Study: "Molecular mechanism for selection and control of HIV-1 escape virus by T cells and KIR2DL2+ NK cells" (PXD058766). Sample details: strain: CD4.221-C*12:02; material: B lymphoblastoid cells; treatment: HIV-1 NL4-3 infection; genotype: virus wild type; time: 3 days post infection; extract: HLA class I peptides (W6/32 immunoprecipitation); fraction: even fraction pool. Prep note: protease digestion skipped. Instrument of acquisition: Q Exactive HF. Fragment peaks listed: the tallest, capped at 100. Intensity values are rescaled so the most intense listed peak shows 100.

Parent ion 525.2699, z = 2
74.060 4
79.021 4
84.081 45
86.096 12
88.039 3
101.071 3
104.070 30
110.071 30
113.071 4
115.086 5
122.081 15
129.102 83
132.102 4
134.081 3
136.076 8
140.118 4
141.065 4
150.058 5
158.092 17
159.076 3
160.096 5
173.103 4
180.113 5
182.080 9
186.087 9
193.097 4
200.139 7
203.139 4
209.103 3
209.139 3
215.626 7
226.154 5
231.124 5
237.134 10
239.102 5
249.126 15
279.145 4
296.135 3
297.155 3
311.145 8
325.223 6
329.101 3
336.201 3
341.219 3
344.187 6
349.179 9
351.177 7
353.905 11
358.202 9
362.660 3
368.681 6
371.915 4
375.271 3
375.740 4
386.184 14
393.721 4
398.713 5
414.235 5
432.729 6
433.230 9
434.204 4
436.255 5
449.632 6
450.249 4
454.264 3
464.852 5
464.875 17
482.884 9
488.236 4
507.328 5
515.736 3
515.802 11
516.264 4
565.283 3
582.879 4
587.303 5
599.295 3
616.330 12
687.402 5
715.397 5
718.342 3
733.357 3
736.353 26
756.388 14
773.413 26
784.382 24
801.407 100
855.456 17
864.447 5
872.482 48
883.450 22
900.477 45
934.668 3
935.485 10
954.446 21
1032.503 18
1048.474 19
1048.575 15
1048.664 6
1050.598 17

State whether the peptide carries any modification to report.
No reportable modification.

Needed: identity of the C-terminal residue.
M, methionine.

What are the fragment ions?
84.081 = immonium K-NH3, 110.071 = immonium H, 150.058 = y1, 158.092 = a2, 186.087 = b2, 249.126 = y2, 297.155 = b3-NH3, 336.201 = int VHV, 351.177 = int HNV, 368.681 = y6++, 386.184 = y3, 432.729 = y7++, 433.230 = b4-H2O, 488.236 = int HNVH, 516.264 = precursor-H2O++, 565.283 = b5, 599.295 = y5, 736.353 = y6, 773.413 = a7, 784.382 = b7-NH3, 801.407 = b7, 864.447 = y7, 872.482 = a8, 883.450 = b8-NH3, 900.477 = b8, 935.485 = y8

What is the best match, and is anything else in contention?
NAKHNVHVM, 99%

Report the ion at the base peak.
It is b7 at m/z 801.407: the first 7 residues (NAKHNVH), charge 1+.

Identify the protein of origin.
WD repeat-containing protein 13 (WDR13, Q9H1Z4, Homo sapiens), residues 280 to 288.

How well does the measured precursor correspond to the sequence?
The m/z should be 525.2691 in theory, so the error is +1.5 ppm.

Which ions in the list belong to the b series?
b2, b5, b7 and b8.